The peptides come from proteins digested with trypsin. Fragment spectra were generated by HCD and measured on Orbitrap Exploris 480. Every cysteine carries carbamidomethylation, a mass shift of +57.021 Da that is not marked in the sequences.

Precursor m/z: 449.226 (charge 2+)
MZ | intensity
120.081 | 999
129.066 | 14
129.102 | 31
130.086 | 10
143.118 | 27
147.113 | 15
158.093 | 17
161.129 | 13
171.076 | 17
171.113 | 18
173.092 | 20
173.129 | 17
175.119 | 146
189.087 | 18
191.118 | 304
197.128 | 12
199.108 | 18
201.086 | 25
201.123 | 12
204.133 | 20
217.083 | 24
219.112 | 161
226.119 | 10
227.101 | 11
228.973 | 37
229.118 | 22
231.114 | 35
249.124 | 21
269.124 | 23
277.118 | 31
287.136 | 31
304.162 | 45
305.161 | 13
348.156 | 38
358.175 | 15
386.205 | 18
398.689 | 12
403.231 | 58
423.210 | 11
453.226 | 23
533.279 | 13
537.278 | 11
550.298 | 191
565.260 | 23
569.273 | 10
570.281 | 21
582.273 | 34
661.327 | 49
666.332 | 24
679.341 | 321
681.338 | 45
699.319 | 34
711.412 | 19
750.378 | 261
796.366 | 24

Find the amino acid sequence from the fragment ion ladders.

Precursor at m/z 449.226 and 2+, hence neutral mass 896.437 Da.

For the y series, read from the C-terminus and start from water plus a proton (19.018):
y1 175.119: +156.101 = R
y2 304.162: +129.043 = E
y3 403.231: +99.069 = V
y4 550.298: +147.067 = F
y5 679.341: +129.043 = E
y6 750.378: +71.037 = A
Subtracting the last y ion from MH+: 147.07 = F

b series, read from the N-terminus, beginning at a proton (1.007):
b2 219.112: +218.105 = a gap, perhaps A + F
b3 348.156: +129.044 = E

The peptide assignment is FAEFVER, for which the calculated mass is 896.439 Da.

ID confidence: 0.99
Annotation: [(120.081, "imm(F)"), (158.093, "y1-17"), (173.092, "int AE-28"), (175.119, "y1"), (191.118, "a2"), (201.086, "int AE"), (201.123, "int VE-28"), (219.112, "b2"), (229.118, "int VE"), (249.124, "int EF-28"), (277.118, "int EF"), (287.136, "y2-17"), (304.162, "y2"), (348.156, "b3"), (386.205, "y3-17"), (403.231, "y3"), (550.298, "y4"), (661.327, "y5-18"), (679.341, "y5"), (750.378, "y6")]